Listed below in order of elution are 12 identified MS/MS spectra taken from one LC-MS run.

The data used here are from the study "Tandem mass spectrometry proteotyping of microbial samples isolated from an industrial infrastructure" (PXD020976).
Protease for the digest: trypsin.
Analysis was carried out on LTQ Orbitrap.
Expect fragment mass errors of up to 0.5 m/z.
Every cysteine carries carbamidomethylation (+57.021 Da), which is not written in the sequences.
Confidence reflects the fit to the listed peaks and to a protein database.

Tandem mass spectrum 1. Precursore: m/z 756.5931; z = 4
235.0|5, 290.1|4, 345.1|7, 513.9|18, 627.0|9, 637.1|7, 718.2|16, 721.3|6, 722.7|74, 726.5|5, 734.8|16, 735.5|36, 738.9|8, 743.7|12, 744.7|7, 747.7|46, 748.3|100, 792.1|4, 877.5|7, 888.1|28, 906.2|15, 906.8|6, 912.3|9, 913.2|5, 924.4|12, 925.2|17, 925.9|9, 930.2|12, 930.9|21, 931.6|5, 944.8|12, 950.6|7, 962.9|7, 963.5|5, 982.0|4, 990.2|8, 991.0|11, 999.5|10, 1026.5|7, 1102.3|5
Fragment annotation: 235.0 (b2); 290.1 (y2); 345.1 (b3-H2O); 721.3 (y7); 743.7 (b14 2+); 877.5 (y18 2+); 888.1 (y27 3+); 912.3 (b28 3+ or y9-NH3); 950.6 (b29 3+); 962.9 (y29 3+); 999.5 (b20 2+); 1026.5 (y10); 1102.3 (y23 2+)
Best candidate: HPQSAYHPGASHSQAGQQGAPHAGSSAEDR (confidence 0.90)
Modifications: none | Formula: C124H183N45O45 | Theoretical neutral mass: 3022.3415 Da | Backbone bonds with an ion: 10 of 29

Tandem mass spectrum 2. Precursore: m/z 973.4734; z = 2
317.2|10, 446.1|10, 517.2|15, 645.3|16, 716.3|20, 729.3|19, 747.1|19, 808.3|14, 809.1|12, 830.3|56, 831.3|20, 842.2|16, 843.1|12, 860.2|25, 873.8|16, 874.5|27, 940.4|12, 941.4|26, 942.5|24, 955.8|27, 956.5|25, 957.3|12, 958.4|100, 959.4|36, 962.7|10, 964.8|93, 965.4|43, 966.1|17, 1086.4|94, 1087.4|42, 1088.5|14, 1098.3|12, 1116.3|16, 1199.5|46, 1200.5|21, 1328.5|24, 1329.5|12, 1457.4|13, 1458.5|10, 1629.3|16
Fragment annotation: 317.2 (y3); 446.1 (y4); 517.2 (y5); 645.3 (y6); 716.3 (y7); 729.3 (y13 2+ or b7-H2O); 747.1 (b7); 808.3 (y15 2+); 830.3 (y8); 831.3 (y8 M+1); 842.2 (b8-H2O); 860.2 (b8); 873.8 (y16 2+); 940.4 (y9-H2O); 941.4 (y9-NH3); 958.4 (y9); 959.4 (y9 M+1); 964.8 (parent-H2O 2+); 965.4 (parent-NH3 2+); 1086.4 (y10); 1087.4 (y10 M+1); 1098.3 (b10-H2O); 1116.3 (b10); 1199.5 (y11); 1200.5 (y11 M+1); 1328.5 (y12); 1329.5 (y12 M+1); 1457.4 (y13); 1458.5 (y13 M+1)
Best candidate: AQMSAEEIKQNAQAEAAR (confidence 0.90); else AQMTADEIKQNAQAEAAR (confidence 0.10)
Modifications: none | Formula: C78H132N26O30S | Theoretical neutral mass: 1944.9323 Da | Backbone bonds with an ion: 13 of 17

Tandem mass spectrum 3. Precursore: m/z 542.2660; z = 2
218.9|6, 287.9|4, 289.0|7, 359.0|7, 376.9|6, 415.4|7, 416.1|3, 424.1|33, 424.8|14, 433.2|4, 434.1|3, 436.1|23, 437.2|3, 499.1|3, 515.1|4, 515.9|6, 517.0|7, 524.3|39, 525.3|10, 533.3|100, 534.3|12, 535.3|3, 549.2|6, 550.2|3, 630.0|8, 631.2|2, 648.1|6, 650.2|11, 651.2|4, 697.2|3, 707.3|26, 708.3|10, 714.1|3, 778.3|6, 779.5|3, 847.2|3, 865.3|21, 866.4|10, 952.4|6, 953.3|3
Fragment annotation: 218.9 (b2); 289.0 (y2); 359.0 (b4-H2O); 376.9 (b4); 416.1 (b5-H2O); 424.1 (y8-H2O 2+); 433.2 (y8 2+); 434.1 (b5); 436.1 (y3); 437.2 (y3 M+1); 517.0 (b6-H2O); 533.3 (parent-H2O 2+); 549.2 (y4); 648.1 (b7); 650.2 (y5); 651.2 (y5 M+1); 707.3 (y6); 708.3 (y6 M+1); 778.3 (y7); 779.5 (y7 M+1); 865.3 (y8); 866.4 (y8 M+1); 952.4 (y9); 953.3 (y9 M+1)
Best candidate: MSSAGTLFNR (confidence 0.99)
Modifications: none | Formula: C45H74N14O15S | Theoretical neutral mass: 1082.5179 Da | Backbone bonds with an ion: 8 of 9

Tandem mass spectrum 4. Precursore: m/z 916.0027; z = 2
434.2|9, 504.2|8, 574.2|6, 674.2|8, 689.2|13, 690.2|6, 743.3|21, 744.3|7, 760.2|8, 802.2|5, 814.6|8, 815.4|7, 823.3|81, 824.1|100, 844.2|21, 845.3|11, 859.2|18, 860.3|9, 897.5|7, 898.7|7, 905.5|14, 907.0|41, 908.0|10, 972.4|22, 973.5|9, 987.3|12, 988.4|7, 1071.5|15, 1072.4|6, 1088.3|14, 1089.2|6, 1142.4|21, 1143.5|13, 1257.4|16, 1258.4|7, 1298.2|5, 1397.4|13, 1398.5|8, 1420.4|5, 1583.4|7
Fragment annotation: 434.2 (y4); 574.2 (b6); 689.2 (b7); 690.2 (b7 M+1); 743.3 (y7); 744.3 (y7 M+1); 760.2 (b8); 823.3 (y16 2+); 844.2 (y8); 845.3 (y8 M+1); 859.2 (b9); 860.3 (b9 M+1); 907.0 (parent-H2O 2+); 972.4 (y9); 973.5 (y9 M+1); 987.3 (b10); 988.4 (b10 M+1); 1071.5 (y10); 1072.4 (y10 M+1); 1088.3 (b11); 1089.2 (b11 M+1); 1142.4 (y11); 1143.5 (y11 M+1); 1257.4 (y12); 1258.4 (y12 M+1); 1298.2 (b13); 1397.4 (b14); 1398.5 (b14 M+1); 1420.4 (y13)
Best candidate: GKPAGYDAVQTPIVSVTK (confidence 0.99)
Modifications: none | Formula: C82H135N21O26 | Theoretical neutral mass: 1829.9887 Da | Backbone bonds with an ion: 10 of 17

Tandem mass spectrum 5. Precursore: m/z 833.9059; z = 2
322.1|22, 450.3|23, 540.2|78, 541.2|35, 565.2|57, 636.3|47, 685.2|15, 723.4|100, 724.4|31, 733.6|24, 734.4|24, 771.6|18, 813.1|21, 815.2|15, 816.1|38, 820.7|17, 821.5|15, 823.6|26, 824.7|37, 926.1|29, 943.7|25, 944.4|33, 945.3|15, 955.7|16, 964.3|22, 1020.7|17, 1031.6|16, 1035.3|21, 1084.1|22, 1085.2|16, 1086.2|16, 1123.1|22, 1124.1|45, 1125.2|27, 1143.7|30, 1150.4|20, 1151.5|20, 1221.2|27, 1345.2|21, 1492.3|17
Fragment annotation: 322.1 (y2); 450.3 (y3); 565.2 (y4); 636.3 (y5); 685.2 (b8-H2O); 723.4 (y6); 724.4 (y6 M+1); 733.6 (y14 2+); 824.7 (parent-H2O 2+); 944.4 (b10); 945.3 (b10 M+1); 964.3 (y8); 1031.6 (b11); 1035.3 (y9); 1150.4 (y10)
Best candidate: TVSSAADAQLSADQFR (confidence 0.99)
Modifications: none | Formula: C69H111N21O27 | Theoretical neutral mass: 1665.7958 Da | Backbone bonds with an ion: 9 of 15

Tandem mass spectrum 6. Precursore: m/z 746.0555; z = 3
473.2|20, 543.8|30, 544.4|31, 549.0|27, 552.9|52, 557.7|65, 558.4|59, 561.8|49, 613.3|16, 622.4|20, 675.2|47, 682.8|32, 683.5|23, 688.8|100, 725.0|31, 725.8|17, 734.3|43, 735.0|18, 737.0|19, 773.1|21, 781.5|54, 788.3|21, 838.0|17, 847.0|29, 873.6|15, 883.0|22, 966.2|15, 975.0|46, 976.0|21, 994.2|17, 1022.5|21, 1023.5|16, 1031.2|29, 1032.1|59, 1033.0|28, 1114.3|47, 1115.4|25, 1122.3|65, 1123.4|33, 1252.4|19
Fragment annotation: 473.2 (y4); 544.4 (y5); 557.7 (y10 2+); 561.8 (b11 2+); 675.2 (y6); 688.8 (y19 3+); 725.0 (b14 2+); 781.5 (b15 2+); 788.3 (y7); 838.0 (b16-H2O 2+); 847.0 (b16 2+); 873.6 (b17-H2O 2+); 975.0 (b19 2+); 994.2 (b10); 1022.5 (b20-H2O 2+); 1031.2 (b20 2+); 1114.3 (y10); 1115.4 (y10 M+1); 1122.3 (b11); 1123.4 (b11 M+1)
Best candidate: TAPALHSNTTQPTQLMANAIR (confidence 0.90)
Modifications: none | Formula: C94H158N30O31S | Theoretical neutral mass: 2235.1430 Da | Backbone bonds with an ion: 9 of 20

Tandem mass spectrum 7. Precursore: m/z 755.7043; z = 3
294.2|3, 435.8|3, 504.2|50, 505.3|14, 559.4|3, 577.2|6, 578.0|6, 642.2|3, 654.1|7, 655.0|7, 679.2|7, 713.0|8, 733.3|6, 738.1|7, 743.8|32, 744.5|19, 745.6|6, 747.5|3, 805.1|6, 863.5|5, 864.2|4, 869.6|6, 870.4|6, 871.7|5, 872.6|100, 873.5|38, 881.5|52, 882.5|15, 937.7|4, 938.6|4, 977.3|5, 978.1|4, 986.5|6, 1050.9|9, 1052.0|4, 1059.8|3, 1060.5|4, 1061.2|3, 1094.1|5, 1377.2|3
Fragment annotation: 294.2 (y2); 504.2 (y4); 505.3 (y4 M+1); 577.2 (y10 2+); 733.3 (y6); 805.1 (y14 2+); 872.6 (b15-H2O 2+); 881.5 (b15 2+); 986.5 (b17 2+); 1050.9 (b18-H2O 2+)
Best candidate: ETCHEVLNELGLHNDPLFK (confidence 0.99)
Modifications: only the fixed ones | Formula: C99H153N27O32S | Theoretical neutral mass: 2264.0896 Da | Backbone bonds with an ion: 5 of 18

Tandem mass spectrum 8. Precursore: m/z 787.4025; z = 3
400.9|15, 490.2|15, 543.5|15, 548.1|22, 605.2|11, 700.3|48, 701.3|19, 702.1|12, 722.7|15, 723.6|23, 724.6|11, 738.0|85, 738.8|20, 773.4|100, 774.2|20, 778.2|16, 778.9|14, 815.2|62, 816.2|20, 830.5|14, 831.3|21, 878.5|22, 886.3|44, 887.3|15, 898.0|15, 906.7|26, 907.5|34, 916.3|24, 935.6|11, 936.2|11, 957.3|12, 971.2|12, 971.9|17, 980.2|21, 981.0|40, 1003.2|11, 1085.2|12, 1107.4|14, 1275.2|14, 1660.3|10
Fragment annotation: 490.2 (y5); 548.1 (b5); 605.2 (b6); 700.3 (y7); 701.3 (y7 M+1); 722.7 (y15 2+); 738.0 (b15 2+); 773.4 (b16 2+); 815.2 (y8); 816.2 (y8 M+1); 831.3 (b17 2+); 878.5 (y18 2+); 886.3 (y9); 887.3 (y9 M+1); 898.0 (y19-H2O 2+); 906.7 (y19 2+); 916.3 (b9); 936.2 (b19 2+); 957.3 (y10); 971.2 (b20 2+ or y20-H2O 2+); 980.2 (y20 2+); 1003.2 (b10); 1107.4 (b23 2+)
Best candidate: VAMVFGPTLSNSAQAADPIAQGSK (confidence 0.99)
Modifications: none | Formula: C102H166N28O34S | Theoretical neutral mass: 2359.1842 Da | Backbone bonds with an ion: 11 of 23

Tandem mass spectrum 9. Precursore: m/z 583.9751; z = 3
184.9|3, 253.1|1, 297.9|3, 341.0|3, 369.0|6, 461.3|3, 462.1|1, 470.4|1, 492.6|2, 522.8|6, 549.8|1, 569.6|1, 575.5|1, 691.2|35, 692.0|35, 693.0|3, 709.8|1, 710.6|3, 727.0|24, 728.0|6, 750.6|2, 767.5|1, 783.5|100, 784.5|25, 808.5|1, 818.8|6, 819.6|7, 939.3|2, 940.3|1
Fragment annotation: 184.9 (b2); 297.9 (b3); 341.0 (a4); 369.0 (b4); 461.3 (y12 3+); 522.8 (y14 3+); 691.2 (y12 2+); 727.0 (y13 2+); 783.5 (y14 2+); 818.8 (y15 2+)
Best candidate: IALAPDADGHMLALWR (confidence 0.90)
Modifications: none | Formula: C79H124N22O21S | Theoretical neutral mass: 1748.9032 Da | Backbone bonds with an ion: 4 of 15

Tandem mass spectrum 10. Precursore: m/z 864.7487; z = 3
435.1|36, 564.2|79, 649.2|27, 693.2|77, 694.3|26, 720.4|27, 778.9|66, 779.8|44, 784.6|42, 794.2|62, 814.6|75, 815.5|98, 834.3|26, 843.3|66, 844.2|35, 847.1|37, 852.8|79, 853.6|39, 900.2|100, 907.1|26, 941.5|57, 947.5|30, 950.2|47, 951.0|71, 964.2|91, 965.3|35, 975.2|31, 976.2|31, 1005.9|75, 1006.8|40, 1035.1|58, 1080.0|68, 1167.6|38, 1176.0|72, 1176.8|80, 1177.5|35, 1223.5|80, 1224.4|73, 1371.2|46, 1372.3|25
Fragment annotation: 435.1 (y3); 564.2 (y4); 693.2 (y5); 694.3 (y5 M+1); 794.2 (y6); 814.6 (b15 2+); 834.3 (b16-H2O 2+); 843.3 (b16 2+); 900.2 (b17 2+); 907.1 (y7); 941.5 (b18-H2O 2+); 947.5 (a9 or y8-NH3); 951.0 (b18 2+); 964.2 (y8); 965.3 (y8 M+1); 975.2 (b9); 1005.9 (b19-H2O 2+); 1080.0 (b20 2+); 1176.0 (y21 2+); 1223.5 (b22 2+)
Best candidate: QIPSVAYTDPEVAWAGLTEEQCK (confidence 0.90)
Modifications: only the fixed ones | Formula: C114H174N28O39S | Theoretical neutral mass: 2591.2214 Da | Backbone bonds with an ion: 9 of 22

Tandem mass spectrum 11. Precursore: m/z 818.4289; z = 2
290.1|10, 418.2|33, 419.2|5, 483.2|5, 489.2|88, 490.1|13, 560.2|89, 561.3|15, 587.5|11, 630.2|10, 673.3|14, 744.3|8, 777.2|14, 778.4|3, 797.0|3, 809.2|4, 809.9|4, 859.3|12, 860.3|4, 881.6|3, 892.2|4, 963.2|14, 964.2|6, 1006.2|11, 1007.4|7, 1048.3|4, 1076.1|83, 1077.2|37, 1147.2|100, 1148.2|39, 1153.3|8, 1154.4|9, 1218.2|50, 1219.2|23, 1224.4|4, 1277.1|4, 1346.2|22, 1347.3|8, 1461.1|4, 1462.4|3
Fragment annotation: 290.1 (y2); 418.2 (y3); 419.2 (y3 M+1); 483.2 (b6); 489.2 (y4); 490.1 (y4 M+1); 560.2 (y5); 561.3 (y5 M+1); 630.2 (b7); 673.3 (y6); 744.3 (y7); 777.2 (b8); 778.4 (b8 M+1); 809.2 (parent-H2O 2+); 859.3 (y8); 860.3 (y8 M+1); 892.2 (b9); 963.2 (b10); 964.2 (b10 M+1); 1006.2 (y9); 1007.4 (y9 M+1); 1048.3 (a11); 1076.1 (b11); 1077.2 (b11 M+1); 1147.2 (b12); 1148.2 (b12 M+1); 1153.3 (y10); 1218.2 (b13); 1219.2 (b13 M+1); 1224.4 (y11); 1346.2 (b14); 1347.3 (b14 M+1)
Best candidate: AAVVAAFFDALAAQDR (confidence 0.99)
Modifications: none | Formula: C74H114N20O22 | Theoretical neutral mass: 1634.8417 Da | Backbone bonds with an ion: 10 of 15

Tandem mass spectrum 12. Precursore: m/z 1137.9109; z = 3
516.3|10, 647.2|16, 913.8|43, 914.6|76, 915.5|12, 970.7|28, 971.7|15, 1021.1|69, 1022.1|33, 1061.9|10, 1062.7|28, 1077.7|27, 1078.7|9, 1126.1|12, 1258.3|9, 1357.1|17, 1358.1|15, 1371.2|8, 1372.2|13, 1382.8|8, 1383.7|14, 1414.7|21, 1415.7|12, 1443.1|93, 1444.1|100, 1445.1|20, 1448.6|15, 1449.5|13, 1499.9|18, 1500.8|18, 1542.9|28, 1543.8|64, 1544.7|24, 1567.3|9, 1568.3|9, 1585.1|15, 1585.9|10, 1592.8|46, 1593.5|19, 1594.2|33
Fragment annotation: 516.3 (y4); 647.2 (y5); 913.8 (y15 2+); 970.7 (y16 2+); 1021.1 (y17 2+); 1077.7 (y18 2+); 1357.1 (y24 2+); 1383.7 (b26 2+); 1414.7 (y25 2+); 1443.1 (y26 2+); 1448.6 (b27 2+); 1499.9 (y12 or y27 2+); 1592.8 (y29 2+)
Best candidate: VQVSLGDSNSSALITLPDDDTFKYVVMPMRI (confidence 0.90)
Modifications: none | Formula: C150H243N37O49S2 | Theoretical neutral mass: 3410.7102 Da | Backbone bonds with an ion: 10 of 30